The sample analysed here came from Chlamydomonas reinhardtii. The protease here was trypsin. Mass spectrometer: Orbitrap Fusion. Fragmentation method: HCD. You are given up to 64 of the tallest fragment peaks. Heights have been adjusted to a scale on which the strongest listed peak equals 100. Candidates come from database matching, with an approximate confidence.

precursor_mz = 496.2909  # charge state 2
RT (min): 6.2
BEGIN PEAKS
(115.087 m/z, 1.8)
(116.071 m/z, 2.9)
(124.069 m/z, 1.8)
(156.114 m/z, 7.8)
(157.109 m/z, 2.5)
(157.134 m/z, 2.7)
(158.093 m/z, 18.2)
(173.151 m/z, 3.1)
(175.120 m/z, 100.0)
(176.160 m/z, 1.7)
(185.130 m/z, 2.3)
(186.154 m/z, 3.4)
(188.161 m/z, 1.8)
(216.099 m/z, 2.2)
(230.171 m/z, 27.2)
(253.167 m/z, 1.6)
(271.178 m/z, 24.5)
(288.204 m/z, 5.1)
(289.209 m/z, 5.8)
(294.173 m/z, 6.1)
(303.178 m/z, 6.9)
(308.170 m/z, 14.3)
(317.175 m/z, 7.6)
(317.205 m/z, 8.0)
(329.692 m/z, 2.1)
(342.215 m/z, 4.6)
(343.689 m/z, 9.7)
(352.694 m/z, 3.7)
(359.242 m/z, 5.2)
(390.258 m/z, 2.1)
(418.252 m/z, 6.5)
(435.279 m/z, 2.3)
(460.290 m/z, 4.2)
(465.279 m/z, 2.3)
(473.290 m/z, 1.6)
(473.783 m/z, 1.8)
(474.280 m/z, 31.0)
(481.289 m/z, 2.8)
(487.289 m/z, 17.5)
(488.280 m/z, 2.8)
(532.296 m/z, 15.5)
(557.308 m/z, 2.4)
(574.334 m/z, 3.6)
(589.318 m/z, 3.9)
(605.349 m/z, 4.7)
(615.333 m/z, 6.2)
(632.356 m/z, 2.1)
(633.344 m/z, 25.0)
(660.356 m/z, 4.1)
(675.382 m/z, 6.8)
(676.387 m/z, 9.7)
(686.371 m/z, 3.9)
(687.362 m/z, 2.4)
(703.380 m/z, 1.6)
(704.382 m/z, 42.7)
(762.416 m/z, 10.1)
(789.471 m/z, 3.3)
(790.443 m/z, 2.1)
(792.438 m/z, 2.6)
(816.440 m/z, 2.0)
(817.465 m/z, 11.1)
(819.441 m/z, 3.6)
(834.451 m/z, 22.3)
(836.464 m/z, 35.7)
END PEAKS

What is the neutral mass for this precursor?
The expression (m/z − 1.00728) × 2 evaluates to 990.567 Da.

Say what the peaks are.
{"175.120": "y1 +R", "288.204": "y2 +L", "359.242": "y3 +A", "460.290": "y4 +T", "574.334": "y5 +N", "675.382": "y6 +T", "317.205": "b1 +[TMT6plex]-S", "418.252": "b2 +T", "532.296": "b3 +N", "633.344": "b4 +T", "704.382": "b5 +A", "817.465": "b6 +L", "157.109": "y1-H2O", "158.093": "y1-NH3", "271.178": "y2-NH3", "342.215": "y3-NH3", "557.308": "y5-NH3", "615.333": "b4-H2O", "686.371": "b5-H2O", "687.362": "b5-NH3", "289.209": "a1", "390.258": "a2", "605.349": "a4", "676.387": "a5", "789.471": "a6", "487.289": "p-H2O^2", "157.134": "int. AL-CO", "185.130": "int. AL", "216.099": "int. TN", "230.171": "whole tag"}

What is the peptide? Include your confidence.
{"[TMT6plex]-STNTALR": "secure"}

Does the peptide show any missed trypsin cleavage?
It has none.

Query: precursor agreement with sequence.
The error is +1.2 ppm, given a calculated m/z of 496.2903.

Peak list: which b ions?
b1, b2, b3, b4, b5 and b6.

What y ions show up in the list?
y1, y2, y3, y4, y5 and y6.